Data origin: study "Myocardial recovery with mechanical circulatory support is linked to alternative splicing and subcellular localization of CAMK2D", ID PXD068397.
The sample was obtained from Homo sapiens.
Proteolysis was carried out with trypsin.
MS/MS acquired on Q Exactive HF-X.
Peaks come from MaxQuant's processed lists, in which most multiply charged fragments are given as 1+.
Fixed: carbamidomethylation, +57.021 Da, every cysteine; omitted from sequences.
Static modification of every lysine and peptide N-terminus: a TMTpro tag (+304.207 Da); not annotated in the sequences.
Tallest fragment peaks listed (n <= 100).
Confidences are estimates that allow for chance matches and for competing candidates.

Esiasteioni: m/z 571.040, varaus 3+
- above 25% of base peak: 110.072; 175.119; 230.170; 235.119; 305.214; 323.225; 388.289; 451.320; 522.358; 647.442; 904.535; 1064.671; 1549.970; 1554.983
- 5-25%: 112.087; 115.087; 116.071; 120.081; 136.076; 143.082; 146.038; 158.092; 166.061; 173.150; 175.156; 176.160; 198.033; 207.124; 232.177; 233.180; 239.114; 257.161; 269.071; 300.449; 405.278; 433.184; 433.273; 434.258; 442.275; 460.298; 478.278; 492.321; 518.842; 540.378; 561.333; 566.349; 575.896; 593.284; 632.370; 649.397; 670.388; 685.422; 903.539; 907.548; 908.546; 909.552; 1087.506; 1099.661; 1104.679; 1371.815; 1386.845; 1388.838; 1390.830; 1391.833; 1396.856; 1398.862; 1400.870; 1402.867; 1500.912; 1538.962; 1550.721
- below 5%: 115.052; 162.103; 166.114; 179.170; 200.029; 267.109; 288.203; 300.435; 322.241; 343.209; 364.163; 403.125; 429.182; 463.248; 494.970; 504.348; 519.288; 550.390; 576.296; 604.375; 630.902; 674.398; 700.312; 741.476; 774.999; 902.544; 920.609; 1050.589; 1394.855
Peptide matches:
- QQAKPVK (99%)
Modifications: only the fixed ones
Elemental formula: C59[13C]21H138N14[15N]6O19
Calculated monoisotopic mass: 1710.0974 Da
Share of listed intensity explained: 24%
Organism: Homo sapiens
Order taken from the database: none
Fragment matches: cleaved tag at 305.214, a1 at 405.278, b1 at 433.273, y1 at 451.320, y4(2+) at 540.378, y2 at 550.390, b2 at 561.333, y5(2+) at 575.896, a3 at 604.375, b6(2+) at 630.902, b3 at 632.370, y3 at 647.442, b4 at 1064.671